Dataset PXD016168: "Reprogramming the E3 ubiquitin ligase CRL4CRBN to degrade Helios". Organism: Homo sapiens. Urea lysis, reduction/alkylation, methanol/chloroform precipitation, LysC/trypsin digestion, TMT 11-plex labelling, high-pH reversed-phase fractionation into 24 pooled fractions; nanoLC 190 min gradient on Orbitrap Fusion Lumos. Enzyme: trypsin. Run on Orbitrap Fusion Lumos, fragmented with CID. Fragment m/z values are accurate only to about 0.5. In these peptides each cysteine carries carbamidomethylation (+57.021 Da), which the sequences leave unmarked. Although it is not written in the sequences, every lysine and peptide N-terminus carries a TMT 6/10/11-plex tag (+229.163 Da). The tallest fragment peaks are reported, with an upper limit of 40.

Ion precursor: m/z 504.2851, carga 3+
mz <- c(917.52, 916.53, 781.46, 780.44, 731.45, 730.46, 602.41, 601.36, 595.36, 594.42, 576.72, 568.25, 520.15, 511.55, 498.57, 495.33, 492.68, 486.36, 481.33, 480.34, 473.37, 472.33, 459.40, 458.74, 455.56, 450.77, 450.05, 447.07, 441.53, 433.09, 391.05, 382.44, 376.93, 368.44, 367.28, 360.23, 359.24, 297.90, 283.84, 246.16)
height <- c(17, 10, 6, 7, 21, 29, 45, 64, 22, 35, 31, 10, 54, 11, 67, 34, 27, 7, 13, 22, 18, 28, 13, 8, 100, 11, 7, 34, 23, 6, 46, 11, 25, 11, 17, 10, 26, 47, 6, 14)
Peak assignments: {"246.16": "y2+ +AR", "359.24": "y3+ +L", "472.33": "y4+ +L", "601.36": "y5+ +E", "730.46": "y6+ +E", "916.53": "y7+ +W", "458.74": "y7++", "367.28": "b1+ +H", "480.34": "b2+ +I", "594.42": "b3+ +N", "297.90": "b3++", "780.44": "b4+ +W", "391.05": "b4++", "455.56": "b5++ +E", "520.15": "b6++ +E", "576.72": "b7++ +L"}
Possible peptides:
#1 HINWEELLAR as its M+1 isotope - 0.90
#2 ELEEYLEK - 0.05
More than one sequence is compatible with the scan.
Residues whose order the peaks leave open: A9-R10